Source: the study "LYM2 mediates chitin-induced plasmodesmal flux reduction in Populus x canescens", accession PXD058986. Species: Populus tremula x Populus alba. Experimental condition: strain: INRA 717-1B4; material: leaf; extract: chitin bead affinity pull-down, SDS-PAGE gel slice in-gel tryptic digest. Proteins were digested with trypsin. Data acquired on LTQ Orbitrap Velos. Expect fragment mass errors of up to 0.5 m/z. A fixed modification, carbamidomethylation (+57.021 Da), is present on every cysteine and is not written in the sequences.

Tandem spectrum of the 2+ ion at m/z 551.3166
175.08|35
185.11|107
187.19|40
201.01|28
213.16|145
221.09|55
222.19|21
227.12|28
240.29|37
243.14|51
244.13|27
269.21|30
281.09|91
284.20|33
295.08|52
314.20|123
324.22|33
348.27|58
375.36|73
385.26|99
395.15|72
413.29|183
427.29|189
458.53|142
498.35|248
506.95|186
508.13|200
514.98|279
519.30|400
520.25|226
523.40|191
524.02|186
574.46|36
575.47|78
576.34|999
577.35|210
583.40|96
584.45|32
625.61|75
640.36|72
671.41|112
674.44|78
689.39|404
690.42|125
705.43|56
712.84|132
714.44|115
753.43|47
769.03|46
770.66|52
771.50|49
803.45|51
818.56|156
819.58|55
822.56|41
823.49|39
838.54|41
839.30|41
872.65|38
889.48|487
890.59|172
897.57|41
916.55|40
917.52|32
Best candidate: VLAELGGSISR [99%]
PTMs: none | Neutral mass: 1100.619 Da | Order not shown by the fragments: V1-L2, I9-S10
Fragment matches: 175.08 y1, 375.36 y3, 519.30 y5, 576.34 y6, 689.39 y7, 818.56 y8, 889.48 y9, 213.16 b2, 284.20 b3, 413.29 b4, 583.40 b6, 640.36 b7, 671.41 y7-H2O, 395.15 b4-H2O, 822.56 b9-H2O, 185.11 a2, 385.26 a4, 498.35 a5, 577.35 y6 isotope, 584.45 b6 isotope, 690.42 y7 isotope, 819.58 y8 isotope, 890.59 y9 isotope